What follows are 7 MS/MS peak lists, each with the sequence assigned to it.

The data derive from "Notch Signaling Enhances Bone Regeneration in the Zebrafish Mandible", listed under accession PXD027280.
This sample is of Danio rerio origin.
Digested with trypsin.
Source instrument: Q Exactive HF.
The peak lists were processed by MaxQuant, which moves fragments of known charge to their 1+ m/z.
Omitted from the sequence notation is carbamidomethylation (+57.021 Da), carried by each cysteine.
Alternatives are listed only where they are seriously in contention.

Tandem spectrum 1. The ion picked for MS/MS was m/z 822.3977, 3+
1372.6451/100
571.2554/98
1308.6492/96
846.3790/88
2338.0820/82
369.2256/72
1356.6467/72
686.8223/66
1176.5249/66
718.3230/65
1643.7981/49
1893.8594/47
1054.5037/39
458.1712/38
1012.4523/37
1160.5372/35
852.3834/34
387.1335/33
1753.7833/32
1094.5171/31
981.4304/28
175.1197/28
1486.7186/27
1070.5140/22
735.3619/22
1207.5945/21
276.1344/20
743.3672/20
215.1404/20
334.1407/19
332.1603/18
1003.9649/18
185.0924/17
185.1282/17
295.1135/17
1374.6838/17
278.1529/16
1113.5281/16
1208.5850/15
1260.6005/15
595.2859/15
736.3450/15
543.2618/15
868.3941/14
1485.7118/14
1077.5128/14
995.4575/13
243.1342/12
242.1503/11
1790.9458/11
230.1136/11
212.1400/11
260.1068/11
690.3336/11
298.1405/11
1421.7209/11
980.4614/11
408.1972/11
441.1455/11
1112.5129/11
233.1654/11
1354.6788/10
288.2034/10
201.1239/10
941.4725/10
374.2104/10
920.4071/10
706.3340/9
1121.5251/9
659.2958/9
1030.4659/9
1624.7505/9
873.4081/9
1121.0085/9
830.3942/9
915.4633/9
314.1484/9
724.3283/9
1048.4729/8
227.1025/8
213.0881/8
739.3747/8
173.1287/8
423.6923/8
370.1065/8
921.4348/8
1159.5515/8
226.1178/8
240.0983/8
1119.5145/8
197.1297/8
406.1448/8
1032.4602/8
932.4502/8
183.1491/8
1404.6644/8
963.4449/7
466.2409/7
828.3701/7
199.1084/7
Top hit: LAM[Oxidation]QEFMILPVGAQNFHEAM[Oxidation]R, probability 98%
Matched intensity: 31%
Backbone bonds with an ion: 11 of 20
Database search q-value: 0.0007
Protein's organism: Danio rerio
Fragment annotation:
m/z 175.1197: y1
m/z 659.2958: y5
m/z 920.4071: y7
m/z 1048.4729: y8
m/z 1119.5145: y9
m/z 1176.5249: y10
m/z 1372.6451: y12
m/z 686.8223: y12²⁺
m/z 1485.7118: y13
m/z 743.3672: y13²⁺
m/z 185.1282: b2
m/z 332.1603: b3
m/z 736.3450: b6
m/z 980.4614: b8
m/z 1030.4659: y8-H2O
m/z 1308.6492: y12-CH4SO
m/z 314.1484: b3-H2O
m/z 571.2554: b5-H2O
m/z 718.3230: b6-H2O
m/z 963.4449: b8-NH3

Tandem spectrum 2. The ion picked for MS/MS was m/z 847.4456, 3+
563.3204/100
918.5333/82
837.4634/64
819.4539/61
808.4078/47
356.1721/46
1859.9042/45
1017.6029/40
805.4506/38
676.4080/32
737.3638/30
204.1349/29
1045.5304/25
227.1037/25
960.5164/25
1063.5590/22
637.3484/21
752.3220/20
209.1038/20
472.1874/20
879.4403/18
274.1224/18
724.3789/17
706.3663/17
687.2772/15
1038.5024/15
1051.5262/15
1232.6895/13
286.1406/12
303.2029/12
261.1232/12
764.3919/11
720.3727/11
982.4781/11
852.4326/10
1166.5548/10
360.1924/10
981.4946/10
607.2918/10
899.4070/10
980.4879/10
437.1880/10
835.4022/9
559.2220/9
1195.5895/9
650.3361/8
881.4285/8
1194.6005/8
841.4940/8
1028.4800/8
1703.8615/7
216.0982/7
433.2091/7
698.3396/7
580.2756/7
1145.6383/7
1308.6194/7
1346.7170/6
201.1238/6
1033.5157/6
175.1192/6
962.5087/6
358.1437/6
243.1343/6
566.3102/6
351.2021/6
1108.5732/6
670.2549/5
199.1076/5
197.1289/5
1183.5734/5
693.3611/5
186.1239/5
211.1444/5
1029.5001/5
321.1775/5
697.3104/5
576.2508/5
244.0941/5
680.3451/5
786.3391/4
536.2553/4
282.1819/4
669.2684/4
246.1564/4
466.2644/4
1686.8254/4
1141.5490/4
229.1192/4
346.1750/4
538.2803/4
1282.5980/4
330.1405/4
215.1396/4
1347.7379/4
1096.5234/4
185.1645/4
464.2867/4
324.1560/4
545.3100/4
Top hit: AHFPLASIPEMNSQVLELPYVGK, probability 99%
Matched intensity: 58%
Backbone bonds with an ion: 18 of 22
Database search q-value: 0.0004
Protein's organism: Danio rerio
Fragment annotation:
m/z 204.1349: y2
m/z 303.2029: y3
m/z 466.2644: y4
m/z 563.3204: y5
m/z 676.4080: y6
m/z 805.4506: y7
m/z 918.5333: y8
m/z 1017.6029: y9
m/z 1232.6895: y11
m/z 1346.7170: y12
m/z 1703.8615: y15
m/z 852.4326: y15²⁺
m/z 209.1038: b2
m/z 356.1721: b3
m/z 566.3102: b5
m/z 637.3484: b6
m/z 724.3789: b7
m/z 837.4634: b8
m/z 1063.5590: b10
m/z 1194.6005: b11
m/z 698.3396: b13²⁺
m/z 186.1239: y2-H2O
m/z 1686.8254: y15-NH3
m/z 706.3663: b7-H2O
m/z 819.4539: b8-H2O
m/z 199.1076: internal PE-CO
m/z 201.1238: internal SI
m/z 211.1444: internal PL
m/z 215.1396: internal LE-CO
m/z 216.0982: internal SQ
m/z 227.1037: internal PE
m/z 243.1343: internal LE
m/z 261.1232: internal PY
m/z 282.1819: internal PLA
m/z 330.1405: internal NSQ
m/z 358.1437: internal PEM
m/z 360.1924: internal PYV
m/z 472.1874: internal PEMN
m/z 559.2220: internal PEMNS
m/z 687.2772: internal PEMNSQ

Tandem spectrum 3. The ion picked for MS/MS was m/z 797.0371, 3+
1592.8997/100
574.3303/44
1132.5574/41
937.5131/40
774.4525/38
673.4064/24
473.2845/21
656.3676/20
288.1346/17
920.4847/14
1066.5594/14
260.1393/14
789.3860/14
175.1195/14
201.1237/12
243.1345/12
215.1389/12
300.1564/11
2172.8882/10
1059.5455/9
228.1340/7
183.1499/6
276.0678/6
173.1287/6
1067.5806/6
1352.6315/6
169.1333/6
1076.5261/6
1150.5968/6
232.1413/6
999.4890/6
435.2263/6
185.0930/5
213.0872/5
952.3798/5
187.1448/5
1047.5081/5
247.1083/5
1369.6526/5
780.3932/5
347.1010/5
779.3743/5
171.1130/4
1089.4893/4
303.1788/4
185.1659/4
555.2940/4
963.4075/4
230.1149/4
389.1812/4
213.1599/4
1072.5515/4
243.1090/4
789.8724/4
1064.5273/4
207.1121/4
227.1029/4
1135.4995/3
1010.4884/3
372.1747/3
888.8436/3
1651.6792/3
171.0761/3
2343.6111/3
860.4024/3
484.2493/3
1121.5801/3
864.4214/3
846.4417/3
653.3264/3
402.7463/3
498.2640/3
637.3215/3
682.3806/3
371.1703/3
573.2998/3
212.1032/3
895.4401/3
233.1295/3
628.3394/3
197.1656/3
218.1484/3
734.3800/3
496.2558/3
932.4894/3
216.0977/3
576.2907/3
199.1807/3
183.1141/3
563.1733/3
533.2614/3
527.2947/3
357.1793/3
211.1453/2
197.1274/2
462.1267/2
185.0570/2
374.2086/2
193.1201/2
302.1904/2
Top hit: TWTLATDCADSTEYTVTGLQR, probability 99%
Matched intensity: 41%
Backbone bonds with an ion: 13 of 20
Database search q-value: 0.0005
Protein's organism: Danio rerio
Fragment annotation:
m/z 175.1195: y1
m/z 303.1788: y2
m/z 473.2845: y4
m/z 574.3303: y5
m/z 673.4064: y6
m/z 774.4525: y7
m/z 937.5131: y8
m/z 1066.5594: y9
m/z 1369.6526: y12
m/z 288.1346: b2
m/z 389.1812: b3
m/z 573.2998: b5
m/z 789.3860: b7
m/z 656.3676: y6-NH3
m/z 920.4847: y8-NH3
m/z 1150.5968: y10-NH3
m/z 1352.6315: y12-NH3
m/z 371.1703: b3-H2O
m/z 484.2493: b4-H2O
m/z 555.2940: b5-H2O
m/z 260.1393: a2
m/z 347.1010: internal DCA
m/z 462.1267: internal DCAD

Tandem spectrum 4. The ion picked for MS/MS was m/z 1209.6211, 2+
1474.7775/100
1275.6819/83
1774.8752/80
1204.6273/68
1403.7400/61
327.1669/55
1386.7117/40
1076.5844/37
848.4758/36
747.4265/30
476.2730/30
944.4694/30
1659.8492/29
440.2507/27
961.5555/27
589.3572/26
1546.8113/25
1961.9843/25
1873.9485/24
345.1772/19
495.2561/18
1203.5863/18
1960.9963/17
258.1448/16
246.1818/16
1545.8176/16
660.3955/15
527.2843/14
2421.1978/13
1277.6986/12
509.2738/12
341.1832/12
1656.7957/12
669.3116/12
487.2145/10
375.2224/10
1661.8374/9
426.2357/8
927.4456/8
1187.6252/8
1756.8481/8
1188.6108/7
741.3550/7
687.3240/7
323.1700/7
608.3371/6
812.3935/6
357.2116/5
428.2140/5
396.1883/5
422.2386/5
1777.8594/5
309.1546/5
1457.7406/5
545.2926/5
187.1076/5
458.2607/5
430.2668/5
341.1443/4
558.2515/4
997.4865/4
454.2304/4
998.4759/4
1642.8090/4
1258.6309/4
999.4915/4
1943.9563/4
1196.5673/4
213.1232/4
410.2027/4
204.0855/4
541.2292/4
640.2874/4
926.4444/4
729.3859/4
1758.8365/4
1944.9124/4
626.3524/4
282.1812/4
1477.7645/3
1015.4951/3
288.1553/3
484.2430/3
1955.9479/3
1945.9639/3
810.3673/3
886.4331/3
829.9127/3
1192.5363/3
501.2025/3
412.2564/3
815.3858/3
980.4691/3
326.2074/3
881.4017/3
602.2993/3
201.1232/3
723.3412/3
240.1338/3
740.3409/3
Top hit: SAVSISVDNAAQAQDLTSALTEVK, probability 99%
Matched intensity: 72%
Backbone bonds with an ion: 19 of 23
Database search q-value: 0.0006
Protein's organism: Danio rerio
Fragment annotation:
m/z 246.1818: y2
m/z 375.2224: y3
m/z 476.2730: y4
m/z 589.3572: y5
m/z 660.3955: y6
m/z 747.4265: y7
m/z 848.4758: y8
m/z 961.5555: y9
m/z 1076.5844: y10
m/z 1275.6819: y12
m/z 1403.7400: y13
m/z 1474.7775: y14
m/z 1545.8176: y15
m/z 1659.8492: y16
m/z 1774.8752: y17
m/z 1873.9485: y18
m/z 1960.9963: y19
m/z 258.1448: b3
m/z 345.1772: b4
m/z 458.2607: b5
m/z 545.2926: b6
m/z 944.4694: b10
m/z 1015.4951: b11
m/z 1758.8365: b18
m/z 357.2116: y3-H2O
m/z 1187.6252: y11-NH3
m/z 1386.7117: y13-NH3
m/z 1457.7406: y14-NH3
m/z 729.3859: y14-NH3²⁺
m/z 1943.9563: y19-NH3
m/z 240.1338: b3-H2O
m/z 327.1669: b4-H2O
m/z 440.2507: b5-H2O
m/z 527.2843: b6-H2O
m/z 626.3524: b7-H2O
m/z 927.4456: b10-NH3
m/z 997.4865: b11-H2O
m/z 998.4759: b11-NH3
m/z 430.2668: a5
m/z 187.1076: internal VS
m/z 201.1232: internal SI
m/z 288.1553: internal SIS
m/z 428.2140: internal AQDL
m/z 1546.8113: y15 M+1
m/z 1961.9843: y19 M+1

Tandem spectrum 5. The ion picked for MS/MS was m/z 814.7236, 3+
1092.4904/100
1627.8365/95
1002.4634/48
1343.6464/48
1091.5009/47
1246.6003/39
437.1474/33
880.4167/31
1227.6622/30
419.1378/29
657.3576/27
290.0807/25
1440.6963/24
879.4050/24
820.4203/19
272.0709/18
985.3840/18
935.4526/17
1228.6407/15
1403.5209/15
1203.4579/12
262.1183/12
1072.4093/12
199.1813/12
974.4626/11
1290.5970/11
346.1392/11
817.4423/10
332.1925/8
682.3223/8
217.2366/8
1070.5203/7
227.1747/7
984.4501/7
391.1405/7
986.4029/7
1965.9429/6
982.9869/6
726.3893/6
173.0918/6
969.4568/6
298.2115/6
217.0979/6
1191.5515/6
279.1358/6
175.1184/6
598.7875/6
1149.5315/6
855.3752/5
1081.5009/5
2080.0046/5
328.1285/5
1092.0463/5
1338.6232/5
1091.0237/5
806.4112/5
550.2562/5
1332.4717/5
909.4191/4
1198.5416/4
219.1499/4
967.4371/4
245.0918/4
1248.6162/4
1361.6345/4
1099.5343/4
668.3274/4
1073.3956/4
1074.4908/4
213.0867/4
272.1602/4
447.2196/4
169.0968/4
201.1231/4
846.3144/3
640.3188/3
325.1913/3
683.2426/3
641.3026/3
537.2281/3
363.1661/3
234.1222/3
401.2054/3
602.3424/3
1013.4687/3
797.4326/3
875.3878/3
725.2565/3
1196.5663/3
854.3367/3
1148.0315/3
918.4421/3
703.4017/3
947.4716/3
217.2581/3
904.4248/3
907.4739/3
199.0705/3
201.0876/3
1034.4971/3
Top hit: FNTDAERPAPPPDVDYPLDGQK, probability 99%
Matched intensity: 30%
Backbone bonds with an ion: 13 of 21
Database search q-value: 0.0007
Protein's organism: Danio rerio
Fragment annotation:
m/z 332.1925: y3
m/z 447.2196: y4
m/z 657.3576: y6
m/z 820.4203: y7
m/z 935.4526: y8
m/z 1149.5315: y10
m/z 1246.6003: y11
m/z 1343.6464: y12
m/z 1440.6963: y13
m/z 947.4716: y17²⁺
m/z 982.9869: y18²⁺
m/z 2080.0046: y19
m/z 1091.0237: y20²⁺
m/z 262.1183: b2
m/z 363.1661: b3
m/z 1002.4634: b9
m/z 550.2562: b10²⁺
m/z 1196.5663: b11
m/z 598.7875: b11²⁺
m/z 245.0918: b2-NH3
m/z 346.1392: b3-NH3
m/z 984.4501: b9-H2O
m/z 1081.5009: b10-H2O
m/z 234.1222: a2
m/z 974.4626: a9

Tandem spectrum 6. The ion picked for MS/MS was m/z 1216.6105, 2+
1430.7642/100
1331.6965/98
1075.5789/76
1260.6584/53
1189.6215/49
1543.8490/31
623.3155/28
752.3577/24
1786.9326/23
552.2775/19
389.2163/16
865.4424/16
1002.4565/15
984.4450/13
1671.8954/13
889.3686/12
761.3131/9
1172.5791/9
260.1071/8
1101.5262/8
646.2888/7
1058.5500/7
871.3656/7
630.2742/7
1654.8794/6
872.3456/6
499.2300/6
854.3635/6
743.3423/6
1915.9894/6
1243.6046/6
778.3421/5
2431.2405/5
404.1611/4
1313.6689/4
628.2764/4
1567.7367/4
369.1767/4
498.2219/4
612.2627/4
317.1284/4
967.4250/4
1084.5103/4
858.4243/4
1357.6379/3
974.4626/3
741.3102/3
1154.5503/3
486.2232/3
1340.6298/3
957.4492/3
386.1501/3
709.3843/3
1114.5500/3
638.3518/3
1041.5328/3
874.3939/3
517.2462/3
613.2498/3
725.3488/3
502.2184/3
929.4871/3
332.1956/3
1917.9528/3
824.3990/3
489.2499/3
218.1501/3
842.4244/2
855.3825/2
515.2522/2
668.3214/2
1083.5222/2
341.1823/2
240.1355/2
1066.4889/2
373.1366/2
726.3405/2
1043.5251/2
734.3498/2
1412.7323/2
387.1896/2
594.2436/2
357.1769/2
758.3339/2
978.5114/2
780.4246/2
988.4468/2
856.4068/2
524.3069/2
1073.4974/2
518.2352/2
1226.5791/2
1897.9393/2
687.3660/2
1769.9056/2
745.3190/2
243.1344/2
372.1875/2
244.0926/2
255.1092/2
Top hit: MQGSLEDQIVAANPLLEAYGNAK, probability 99%
Matched intensity: 82%
Backbone bonds with an ion: 19 of 22
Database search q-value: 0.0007
Protein's organism: Danio rerio
Fragment annotation:
m/z 218.1501: y2
m/z 332.1956: y3
m/z 389.2163: y4
m/z 552.2775: y5
m/z 623.3155: y6
m/z 752.3577: y7
m/z 865.4424: y8
m/z 1075.5789: y10
m/z 1189.6215: y11
m/z 1260.6584: y12
m/z 1331.6965: y13
m/z 1430.7642: y14
m/z 1543.8490: y15
m/z 1671.8954: y16
m/z 1786.9326: y17
m/z 1915.9894: y18
m/z 1058.5500: y20²⁺
m/z 260.1071: b2
m/z 317.1284: b3
m/z 404.1611: b4
m/z 517.2462: b5
m/z 646.2888: b6
m/z 761.3131: b7
m/z 889.3686: b8
m/z 1002.4565: b9
m/z 1101.5262: b10
m/z 1243.6046: b12
m/z 1357.6379: b13
m/z 372.1875: y4-NH3
m/z 734.3498: y7-H2O
m/z 1654.8794: y16-NH3
m/z 1769.9056: y17-NH3
m/z 386.1501: b4-H2O
m/z 499.2300: b5-H2O
m/z 628.2764: b6-H2O
m/z 871.3656: b8-H2O
m/z 872.3456: b8-NH3
m/z 984.4450: b9-H2O
m/z 1083.5222: b10-H2O
m/z 1154.5503: b11-H2O
m/z 1226.5791: b12-NH3
m/z 489.2499: a5
m/z 974.4626: a9
m/z 243.1344: internal LE
m/z 244.0926: internal DQ
m/z 357.1769: internal DQI
m/z 373.1366: internal EDQ
m/z 387.1896: internal GSLE
m/z 486.2232: internal LEDQ
m/z 524.3069: internal PLLEA

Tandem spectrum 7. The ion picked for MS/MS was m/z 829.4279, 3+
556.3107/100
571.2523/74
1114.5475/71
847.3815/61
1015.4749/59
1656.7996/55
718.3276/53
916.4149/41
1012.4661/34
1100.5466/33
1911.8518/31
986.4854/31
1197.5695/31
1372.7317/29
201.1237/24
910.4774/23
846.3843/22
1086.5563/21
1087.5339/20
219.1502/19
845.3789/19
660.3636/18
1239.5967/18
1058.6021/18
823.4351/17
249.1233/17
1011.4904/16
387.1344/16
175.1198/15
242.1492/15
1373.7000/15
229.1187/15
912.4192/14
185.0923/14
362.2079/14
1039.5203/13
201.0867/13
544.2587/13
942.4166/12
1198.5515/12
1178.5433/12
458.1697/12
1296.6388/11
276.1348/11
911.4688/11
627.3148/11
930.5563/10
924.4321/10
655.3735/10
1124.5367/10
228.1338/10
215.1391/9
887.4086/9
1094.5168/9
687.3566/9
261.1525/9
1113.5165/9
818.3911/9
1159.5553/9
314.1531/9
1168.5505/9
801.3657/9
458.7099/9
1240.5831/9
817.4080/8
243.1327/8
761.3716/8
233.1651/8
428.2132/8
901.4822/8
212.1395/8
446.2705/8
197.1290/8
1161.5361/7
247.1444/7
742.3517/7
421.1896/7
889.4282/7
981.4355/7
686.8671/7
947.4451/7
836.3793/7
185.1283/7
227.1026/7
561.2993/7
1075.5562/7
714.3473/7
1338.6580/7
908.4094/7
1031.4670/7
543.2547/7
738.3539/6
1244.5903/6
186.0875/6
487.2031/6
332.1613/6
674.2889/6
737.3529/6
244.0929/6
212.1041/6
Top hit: VRDSSGNEAVVPSICFIVPPTNK, probability 90%
Matched intensity: 26%
Backbone bonds with an ion: 9 of 22
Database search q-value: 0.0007
Protein's organism: Danio rerio
Fragment annotation:
m/z 261.1525: y2
m/z 362.2079: y3
m/z 556.3107: y5
m/z 655.3735: y6
m/z 1075.5562: y9
m/z 1372.7317: y12
m/z 686.8671: y12²⁺
m/z 845.3789: b8
m/z 916.4149: b9
m/z 458.7099: b9²⁺
m/z 1015.4749: b10
m/z 1114.5475: b11
m/z 1086.5563: a11
m/z 823.4351: parent-H2O³⁺
m/z 421.1896: internal ICF